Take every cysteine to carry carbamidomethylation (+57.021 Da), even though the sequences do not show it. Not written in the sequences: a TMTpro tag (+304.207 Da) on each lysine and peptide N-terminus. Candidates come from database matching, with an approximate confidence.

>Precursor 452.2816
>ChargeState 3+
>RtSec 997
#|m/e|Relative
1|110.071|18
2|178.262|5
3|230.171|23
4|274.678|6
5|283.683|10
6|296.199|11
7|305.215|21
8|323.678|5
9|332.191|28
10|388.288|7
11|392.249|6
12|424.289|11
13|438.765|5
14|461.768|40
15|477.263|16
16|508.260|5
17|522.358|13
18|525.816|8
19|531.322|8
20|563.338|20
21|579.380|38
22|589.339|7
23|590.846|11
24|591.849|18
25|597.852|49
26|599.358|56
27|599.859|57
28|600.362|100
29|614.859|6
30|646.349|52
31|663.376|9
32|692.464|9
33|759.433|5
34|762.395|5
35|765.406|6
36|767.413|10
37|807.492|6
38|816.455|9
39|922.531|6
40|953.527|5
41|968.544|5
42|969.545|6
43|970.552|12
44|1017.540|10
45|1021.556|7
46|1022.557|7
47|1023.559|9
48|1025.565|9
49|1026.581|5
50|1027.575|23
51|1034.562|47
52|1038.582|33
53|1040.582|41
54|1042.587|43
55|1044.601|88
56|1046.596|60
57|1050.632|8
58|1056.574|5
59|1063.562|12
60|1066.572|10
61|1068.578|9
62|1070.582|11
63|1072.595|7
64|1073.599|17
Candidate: SRDIGAK
ID confidence: almost certain, 99%
Elemental formula: C46[13C]14H105N13[15N]4O17; Theoretical neutral mass: 1353.8225 Da; Precursor error: +0.3 ppm; Share of listed intensity explained: 18%; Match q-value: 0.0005; Observed mass: 1353.823 Da; Order not fixed by the main ion series: A6-K7
Fragment ions:
b3-NH3	646.35
y3	579.38
b3²⁺	332.19
intact tag	305.22
y2	522.36
y4	692.46
b3	663.38
b5-NH3	816.46
b2-NH3	531.32
b2²⁺	274.68
y5	807.49
b1	392.25
b3-NH3²⁺	323.68
b4-NH3	759.43

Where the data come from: Organism of origin: Mus musculus. Conditions of this sample: material: heart. Cleavage enzyme: trypsin. These are HCD spectra acquired on Orbitrap Fusion Lumos.